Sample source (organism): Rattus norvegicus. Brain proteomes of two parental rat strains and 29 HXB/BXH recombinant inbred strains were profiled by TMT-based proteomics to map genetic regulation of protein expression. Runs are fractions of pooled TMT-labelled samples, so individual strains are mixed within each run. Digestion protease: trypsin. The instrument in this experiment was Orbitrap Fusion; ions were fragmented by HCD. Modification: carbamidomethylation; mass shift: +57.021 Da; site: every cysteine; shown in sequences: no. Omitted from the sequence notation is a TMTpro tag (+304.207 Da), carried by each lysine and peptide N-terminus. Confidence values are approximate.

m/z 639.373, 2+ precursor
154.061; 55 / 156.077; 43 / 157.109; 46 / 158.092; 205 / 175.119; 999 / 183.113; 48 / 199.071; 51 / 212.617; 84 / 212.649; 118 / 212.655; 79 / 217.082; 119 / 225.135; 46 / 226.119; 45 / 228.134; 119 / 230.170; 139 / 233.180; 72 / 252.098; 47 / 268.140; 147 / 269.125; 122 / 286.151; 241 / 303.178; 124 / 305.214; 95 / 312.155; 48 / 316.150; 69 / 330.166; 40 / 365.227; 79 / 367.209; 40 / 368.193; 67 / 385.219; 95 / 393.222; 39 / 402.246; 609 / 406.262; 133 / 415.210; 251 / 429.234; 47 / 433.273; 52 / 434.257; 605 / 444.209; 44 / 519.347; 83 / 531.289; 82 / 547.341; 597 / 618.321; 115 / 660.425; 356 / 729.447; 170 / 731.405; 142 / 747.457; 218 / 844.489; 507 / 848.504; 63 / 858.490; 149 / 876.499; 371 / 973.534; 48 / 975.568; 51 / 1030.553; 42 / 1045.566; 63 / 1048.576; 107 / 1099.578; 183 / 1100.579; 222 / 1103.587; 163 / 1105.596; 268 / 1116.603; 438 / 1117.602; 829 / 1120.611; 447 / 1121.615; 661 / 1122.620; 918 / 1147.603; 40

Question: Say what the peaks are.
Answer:
175.119  y1
303.178  y2
402.246  y3
531.289  y4
618.321  y5
731.405  y6
844.489  y7
434.257  b1
547.341  b2
660.425  b3
747.457  b4
876.499  b5
975.568  b6
157.109  y1-H2O
158.092  y1-NH3
286.151  y2-NH3
385.219  y3-NH3
729.447  b4-H2O
858.490  b5-H2O
406.262  a1
519.347  a2
848.504  a5
199.071  internal-SE-H2O
217.082  internal-SE
228.134  internal-VQ
312.155  internal-ISE-H2O
316.150  internal-SEV
330.166  internal-ISE
429.234  internal-ISEV
444.209  internal-SEVQ
305.214  whole tag

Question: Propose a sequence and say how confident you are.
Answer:
#1 EIISEVQR: 99%

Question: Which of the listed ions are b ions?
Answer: b1, b2, b3, b4, b5 and b6.

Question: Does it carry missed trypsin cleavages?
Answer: No, none.

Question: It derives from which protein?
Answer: ArfGAP with SH3 domain, ankyrin repeat and PH domain 2 (Asap2, A0A8I6GLF1), residues 425 to 432.

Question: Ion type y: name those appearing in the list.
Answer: y1, y2, y3, y4, y5, y6 and y7.